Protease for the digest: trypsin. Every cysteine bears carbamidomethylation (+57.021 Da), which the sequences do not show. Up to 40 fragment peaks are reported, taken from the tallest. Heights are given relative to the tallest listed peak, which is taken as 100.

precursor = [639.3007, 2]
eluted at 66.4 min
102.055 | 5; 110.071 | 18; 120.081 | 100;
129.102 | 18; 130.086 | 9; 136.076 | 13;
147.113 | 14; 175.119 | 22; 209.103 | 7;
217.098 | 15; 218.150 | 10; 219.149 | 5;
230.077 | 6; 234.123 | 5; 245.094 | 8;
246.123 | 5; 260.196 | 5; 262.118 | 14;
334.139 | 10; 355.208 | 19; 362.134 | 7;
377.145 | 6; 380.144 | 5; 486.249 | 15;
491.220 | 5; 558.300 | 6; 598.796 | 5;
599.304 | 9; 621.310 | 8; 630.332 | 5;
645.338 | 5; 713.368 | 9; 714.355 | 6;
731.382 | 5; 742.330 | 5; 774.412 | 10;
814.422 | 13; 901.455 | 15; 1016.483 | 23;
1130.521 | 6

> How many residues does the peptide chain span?
Number of residues: 11.

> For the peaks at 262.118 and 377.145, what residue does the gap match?
The difference is 115.027, which corresponds to aspartate (D), residue mass 115.027.

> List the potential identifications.
FNDSTNIMHAK
Certainty: 99%

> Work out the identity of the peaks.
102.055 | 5 [?]; 110.071 | 18 [immonium H]; 120.081 | 100 [immonium F];
129.102 | 18 [y1-H2O]; 130.086 | 9 [y1-NH3]; 136.076 | 13 [?];
147.113 | 14 [y1]; 175.119 | 22 [?]; 209.103 | 7 [HA internal];
217.098 | 15 [?]; 218.150 | 10 [y2]; 219.149 | 5 [?];
230.077 | 6 [ND internal]; 234.123 | 5 [a2]; 245.094 | 8 [b2-NH3];
246.123 | 5 [?]; 260.196 | 5 [?]; 262.118 | 14 [b2];
334.139 | 10 [?]; 355.208 | 19 [y3]; 362.134 | 7 [?];
377.145 | 6 [b3]; 380.144 | 5 [?]; 486.249 | 15 [y4];
491.220 | 5 [?]; 558.300 | 6 [?]; 598.796 | 5 [?];
599.304 | 9 [?]; 621.310 | 8 [?]; 630.332 | 5 [?];
645.338 | 5 [?]; 713.368 | 9 [y6]; 714.355 | 6 [?];
731.382 | 5 [?]; 742.330 | 5 [?]; 774.412 | 10 [?];
814.422 | 13 [y7]; 901.455 | 15 [y8]; 1016.483 | 23 [y9];
1130.521 | 6 [y10]

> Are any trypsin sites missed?
It has none.